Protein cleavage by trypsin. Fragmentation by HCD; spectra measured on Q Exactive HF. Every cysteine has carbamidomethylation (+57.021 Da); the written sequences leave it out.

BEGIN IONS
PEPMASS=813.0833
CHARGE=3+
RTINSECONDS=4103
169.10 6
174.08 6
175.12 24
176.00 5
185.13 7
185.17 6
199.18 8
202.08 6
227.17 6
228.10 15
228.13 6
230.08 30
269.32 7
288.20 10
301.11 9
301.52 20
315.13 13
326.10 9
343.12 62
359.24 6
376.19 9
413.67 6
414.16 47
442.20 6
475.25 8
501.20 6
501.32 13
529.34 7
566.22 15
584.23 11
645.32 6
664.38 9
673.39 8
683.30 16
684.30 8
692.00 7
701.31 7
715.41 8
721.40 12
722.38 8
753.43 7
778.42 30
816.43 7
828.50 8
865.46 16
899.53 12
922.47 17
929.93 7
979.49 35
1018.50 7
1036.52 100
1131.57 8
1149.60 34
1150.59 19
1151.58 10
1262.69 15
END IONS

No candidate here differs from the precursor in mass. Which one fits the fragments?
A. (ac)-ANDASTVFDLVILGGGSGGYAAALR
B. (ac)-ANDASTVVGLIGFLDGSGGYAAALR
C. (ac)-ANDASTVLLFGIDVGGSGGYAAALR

Answer: A

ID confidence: 0.99
Matched peaks: y1 (175.12), internal AL (185.13), internal IL-CO (199.18), internal GGS (202.08), internal IL (227.17), b2 (228.10), internal LGG (228.13), internal ND (230.08), y2 (288.20), internal NDA (301.11), a3 (315.13), b3-NH3 (326.10), b3 (343.12), y3 (359.24), internal FDL (376.19), b4 (414.16), internal VFDL (475.25), b5 (501.20), y5 (501.32), b6-H2O (584.23), y6 (664.38), b7-H2O (683.30), b7 (701.31), y7 (721.40), y8 (778.42), y9 (865.46), y10 (922.47), y11 (979.49), y12-H2O (1018.50), y12 (1036.52), y13-H2O (1131.57), y13 (1149.60), y14 (1262.69)
Another precursor seems to contribute: AGIPMNVPALTINKVCLSGLDAIALADQLIR (4+), giving y4 (529.34), y6 (715.41), y7 (828.50), y8 (899.53)